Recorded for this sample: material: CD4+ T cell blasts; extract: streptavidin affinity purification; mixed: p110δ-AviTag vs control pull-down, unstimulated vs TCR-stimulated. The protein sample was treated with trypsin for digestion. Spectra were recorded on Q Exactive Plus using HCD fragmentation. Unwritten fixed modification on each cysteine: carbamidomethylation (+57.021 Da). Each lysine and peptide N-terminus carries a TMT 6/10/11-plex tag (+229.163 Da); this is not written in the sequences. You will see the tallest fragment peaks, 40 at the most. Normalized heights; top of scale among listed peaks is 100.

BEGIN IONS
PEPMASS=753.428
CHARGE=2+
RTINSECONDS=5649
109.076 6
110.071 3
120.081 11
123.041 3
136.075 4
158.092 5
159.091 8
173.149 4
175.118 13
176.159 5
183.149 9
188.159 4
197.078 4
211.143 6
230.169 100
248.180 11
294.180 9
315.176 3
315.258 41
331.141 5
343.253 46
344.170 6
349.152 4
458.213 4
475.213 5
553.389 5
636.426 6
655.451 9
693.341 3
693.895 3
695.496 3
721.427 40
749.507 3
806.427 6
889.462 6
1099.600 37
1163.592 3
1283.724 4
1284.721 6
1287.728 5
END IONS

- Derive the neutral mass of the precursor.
  Multiplying (m/z − 1.00728) by 2 gives a neutral mass of 1504.841 Da.

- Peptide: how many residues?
  Residues: 10.

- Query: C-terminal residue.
  Residue: arginine (R).

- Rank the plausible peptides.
  - LPLM[Oxidation]IFANWR - 0.99

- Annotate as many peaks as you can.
  175.12 [y1]; 693.34 [y5]; 806.43 [y6]; 1163.59 [y9]; 343.25 [b1]; 553.39 [b3]; 158.09 [y1-NH3]; 344.17 [y2-NH3]; 458.21 [y3-NH3]; 889.46 [y7-CH4SO]; 1099.60 [y9-CH4SO]; 636.43 [b4-CH4SO]; 749.51 [b5-CH4SO]; 315.26 [a1]; 721.43 [prec-CH4SO++]; 120.08 [F immonium]; 159.09 [W immonium]; 230.17 [cleaved tag]

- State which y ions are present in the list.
  y1, y5, y6 and y9.